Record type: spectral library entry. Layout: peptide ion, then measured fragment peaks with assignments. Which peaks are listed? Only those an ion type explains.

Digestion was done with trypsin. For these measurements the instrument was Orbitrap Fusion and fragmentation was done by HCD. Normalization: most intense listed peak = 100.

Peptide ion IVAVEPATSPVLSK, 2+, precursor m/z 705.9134
129.102 [18.80][y1-18] 143.118 [27.88][int. VA-28] 147.113 [11.54][y1] 171.113 [35.42][int. VA] 185.165 [41.33][a2] 213.160 [52.93][b2]
229.118 [11.44][int. VE] 234.145 [8.31][y2] 284.197 [53.27][b3] 300.155 [15.49][int. AVE] 399.224 [13.51][int. VAVE] 450.263 [22.08][y9^2]
512.310 [10.97][b5] 543.351 [17.02][y5] 630.384 [10.47][y6] 731.429 [11.24][y7] 899.519 [100.00][y9] 1010.553 [11.60][y10-18]
1028.561 [31.54][y10] 1127.627 [13.88][y11] 1198.664 [25.44][y12]
Certainty: near certain, 99%

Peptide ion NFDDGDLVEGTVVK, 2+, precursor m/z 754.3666
120.081 [31.47][F immonium] 129.102 [13.48][y1-18] 130.086 [4.18][y1-17] 147.113 [16.16][y1] 185.165 [6.40][int. LV-28] 201.123 [5.22][int. TV]
213.160 [10.08][int. LV] 234.124 [100.00][a2] 235.107 [4.43][int. FD-28] 245.092 [10.67][b2-17] 246.181 [10.16][y2] 262.118 [32.57][b2]
263.103 [5.94][int. FD] 288.083 [4.51][int. DDG] 345.250 [5.83][y3] 360.119 [5.42][b3-17] 377.146 [8.28][b3] 385.208 [5.23][int. GDLV]
503.319 [20.13][y5] 632.362 [37.43][y6] 731.430 [24.51][y7] 844.513 [18.75][y8] 959.545 [5.54][y9] 1016.561 [28.00][y10]
1131.588 [23.39][y11] 1228.599 [4.41][y12-18] 1246.615 [47.83][y12]
Certainty: near certain, 99%

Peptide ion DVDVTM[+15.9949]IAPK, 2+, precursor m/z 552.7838
129.102 [16.43][y1-18] 130.086 [5.46][y1-17] 147.113 [9.09][y1] 157.134 [16.16][int. IA-28] 169.097 [6.11][int. AP] 173.128 [6.32][int. VT-28]
185.128 [8.00][int. IA] 187.108 [100.00][a2] 201.123 [7.64][int. VT] 215.103 [23.68][b2] 226.154 [3.54][y2-18] 244.166 [19.01][y2]
315.203 [10.45][y3] 330.129 [21.79][b3] 463.186 [3.50][int. DVTM[+15.9949]] 575.321 [3.81][y5] 612.373 [6.98][y6-64] 676.368 [23.55][y6]
711.438 [5.50][y7-64] 775.437 [10.19][y7] 826.468 [18.30][y8-64] 872.458 [3.54][y8-18] 890.465 [35.13][y8]
Certainty: near certain, 99%